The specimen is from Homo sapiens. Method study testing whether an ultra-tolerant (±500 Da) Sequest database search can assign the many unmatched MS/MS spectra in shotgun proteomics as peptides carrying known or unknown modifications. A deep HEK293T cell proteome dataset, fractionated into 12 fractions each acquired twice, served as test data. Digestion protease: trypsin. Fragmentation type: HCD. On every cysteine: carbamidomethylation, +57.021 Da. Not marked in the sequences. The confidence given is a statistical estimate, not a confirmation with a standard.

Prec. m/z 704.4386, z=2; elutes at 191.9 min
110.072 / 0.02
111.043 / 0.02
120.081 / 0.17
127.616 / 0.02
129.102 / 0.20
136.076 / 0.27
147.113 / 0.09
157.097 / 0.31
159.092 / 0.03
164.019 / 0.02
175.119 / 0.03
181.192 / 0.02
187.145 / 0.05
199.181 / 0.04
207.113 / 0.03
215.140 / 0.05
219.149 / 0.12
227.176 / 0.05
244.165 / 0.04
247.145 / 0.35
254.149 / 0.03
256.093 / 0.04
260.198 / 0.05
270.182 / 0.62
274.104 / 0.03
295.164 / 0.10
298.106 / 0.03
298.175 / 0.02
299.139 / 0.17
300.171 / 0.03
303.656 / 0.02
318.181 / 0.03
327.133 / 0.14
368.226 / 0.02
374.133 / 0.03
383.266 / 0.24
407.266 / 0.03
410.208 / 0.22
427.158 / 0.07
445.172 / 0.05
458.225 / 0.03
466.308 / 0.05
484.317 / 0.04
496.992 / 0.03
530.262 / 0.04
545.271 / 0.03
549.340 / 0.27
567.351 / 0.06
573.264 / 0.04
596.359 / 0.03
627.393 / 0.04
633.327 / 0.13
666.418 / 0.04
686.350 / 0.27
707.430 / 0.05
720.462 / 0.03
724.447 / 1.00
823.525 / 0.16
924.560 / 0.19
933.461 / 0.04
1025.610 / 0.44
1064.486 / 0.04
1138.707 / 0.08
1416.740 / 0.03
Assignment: (+43.01)-ILITTVPPNLRK (99%)
PTMs: carbamylation on the N-terminus
Chemical formula: C64H114N18O17
Monoisotopic mass: 1406.8609 Da
Precursor error: +1.2 ppm
Share of listed intensity explained: 50%
Protein: Interleukin enhancer-binding factor 2 (ILF2, Q12905)
Protein positions: 175-186
Taxon: Homo sapiens
Annotated peaks: y1 at 147.113 | y5 at 627.393 | y6 at 724.447 | y8 at 924.560 | y9 at 1025.610 | b1 at 157.097 | b2 at 270.182 | b3 at 383.266 | b4 at 484.317 | b4-18 at 466.308 | b5-18 at 567.351 | b6-18 at 666.418 | a1 at 129.102 | internal IT-28 at 187.145 | internal LI-28 at 199.181 | internal IT at 215.140 | internal LI at 227.176 | internal TVP at 298.175